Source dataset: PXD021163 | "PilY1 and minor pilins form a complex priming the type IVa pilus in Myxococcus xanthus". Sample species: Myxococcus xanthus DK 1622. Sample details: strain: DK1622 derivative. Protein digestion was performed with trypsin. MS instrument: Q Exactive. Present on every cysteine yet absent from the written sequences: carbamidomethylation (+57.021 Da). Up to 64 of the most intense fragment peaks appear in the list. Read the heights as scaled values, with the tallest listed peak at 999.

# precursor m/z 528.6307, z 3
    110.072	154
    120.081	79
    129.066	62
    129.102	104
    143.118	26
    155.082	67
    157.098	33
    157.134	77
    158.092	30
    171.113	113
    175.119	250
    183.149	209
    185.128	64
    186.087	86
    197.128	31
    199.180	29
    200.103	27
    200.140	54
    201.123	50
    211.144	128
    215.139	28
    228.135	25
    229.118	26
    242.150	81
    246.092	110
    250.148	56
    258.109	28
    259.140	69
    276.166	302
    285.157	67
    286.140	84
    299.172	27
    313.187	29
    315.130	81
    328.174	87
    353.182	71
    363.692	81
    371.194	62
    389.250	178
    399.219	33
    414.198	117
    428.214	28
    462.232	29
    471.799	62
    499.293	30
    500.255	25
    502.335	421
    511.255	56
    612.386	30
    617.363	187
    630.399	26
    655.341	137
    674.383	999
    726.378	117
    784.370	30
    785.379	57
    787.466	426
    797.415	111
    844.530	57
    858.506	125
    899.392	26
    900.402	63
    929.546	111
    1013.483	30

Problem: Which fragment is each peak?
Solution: 674.38 [y6] | 787.47 [y7] | 502.34 [y4] | 276.17 [y2] | 175.12 [y1] | 617.36 [y5] | 389.25 [y3] | 655.34 [b6] | 858.51 [y8] | 726.38 [b7] | 414.20 [b4] | 171.11 [int. IG] | 797.42 [b8] | 929.55 [y9] | 129.10 [a2] | 186.09 [int. GQ] | 286.14 [int. IGD] | 242.15 [int. IQ] | 315.13 [int. GQE] | 157.13 [int. AI-CO] | 353.18 [int. QEI-H2O] | 259.14 [y2-NH3] | 285.16 [b3] | 185.13 [int. AI] | 371.19 [int. QEI] | 201.12 [int. DL-CO] | 157.10 [b2] | 197.13 [int. LT-H2O] | 158.09 [y1-NH3] | 313.19 [int. IQA] | 215.14 [int. LT] | 258.11 [int. QE] | 428.21 [int. GQEI] | 200.10 [int. QA] | 143.12 [int. IG-CO] | 229.12 [int. DL]

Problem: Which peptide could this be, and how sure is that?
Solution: VGQEIQAAIGDLLTR, firm, 99%

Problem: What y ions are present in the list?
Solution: y1, y2, y3, y4, y5, y6, y7, y8 and y9.

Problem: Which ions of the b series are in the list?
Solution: b2, b3, b4, b6, b7 and b8.